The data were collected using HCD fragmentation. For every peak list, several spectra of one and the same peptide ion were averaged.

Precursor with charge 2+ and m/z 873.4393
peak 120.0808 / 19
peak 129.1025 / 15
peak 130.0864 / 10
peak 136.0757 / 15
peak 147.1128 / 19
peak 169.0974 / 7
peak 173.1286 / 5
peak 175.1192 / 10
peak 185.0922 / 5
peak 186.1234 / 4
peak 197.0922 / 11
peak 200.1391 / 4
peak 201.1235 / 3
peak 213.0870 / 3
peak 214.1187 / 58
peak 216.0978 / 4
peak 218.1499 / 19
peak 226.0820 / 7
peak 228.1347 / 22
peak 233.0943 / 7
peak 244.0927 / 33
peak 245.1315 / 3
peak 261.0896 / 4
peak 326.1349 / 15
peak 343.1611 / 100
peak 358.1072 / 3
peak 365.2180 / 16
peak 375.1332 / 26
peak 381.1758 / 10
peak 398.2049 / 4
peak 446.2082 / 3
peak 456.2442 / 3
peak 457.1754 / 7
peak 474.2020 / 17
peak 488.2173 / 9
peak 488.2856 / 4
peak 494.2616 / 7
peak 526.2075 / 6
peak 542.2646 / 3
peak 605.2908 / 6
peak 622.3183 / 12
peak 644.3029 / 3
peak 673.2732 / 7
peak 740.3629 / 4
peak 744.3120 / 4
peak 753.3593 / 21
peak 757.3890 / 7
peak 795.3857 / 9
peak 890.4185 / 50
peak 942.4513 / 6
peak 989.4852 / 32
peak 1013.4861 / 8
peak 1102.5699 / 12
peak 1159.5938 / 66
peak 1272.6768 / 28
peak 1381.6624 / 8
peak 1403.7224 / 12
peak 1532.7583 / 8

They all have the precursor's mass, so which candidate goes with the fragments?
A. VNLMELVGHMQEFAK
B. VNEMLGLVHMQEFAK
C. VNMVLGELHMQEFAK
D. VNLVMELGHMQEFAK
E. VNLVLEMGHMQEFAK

Candidate B.

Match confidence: 99%
Peaks accounted for: 120.08 imm. F | 129.10 y1-18 | 130.09 y1-17 | 147.11 y1 | 186.12 a2 | 197.09 b2-17 | 200.14 y2-18 | 201.12 y2-17 | 214.12 b2 | 216.10 int(NE-28) | 218.15 y2 | 226.08 int(NE-18) | 233.09 int(EM-28) | 244.09 int(NE) | 245.13 int(ML) | 261.09 int(EM) | 326.13 b3-17 | 343.16 b3 | 365.22 y3 | 375.13 int(NEM) | 446.21 a4 | 457.18 b4-17 | 474.20 b4 | 488.22 int(NEML) | 494.26 y4 | 526.21 int(HMQE) | 605.29 y5-17 | 622.32 y5 | 644.30 b6 | 740.36 b7-17 | 753.36 y6 | 757.39 b7 | 890.42 y7 | 989.49 y8 | 1102.57 y9 | 1159.59 y10 | 1272.68 y11 | 1381.66 b12 | 1403.72 y12 | 1532.76 y13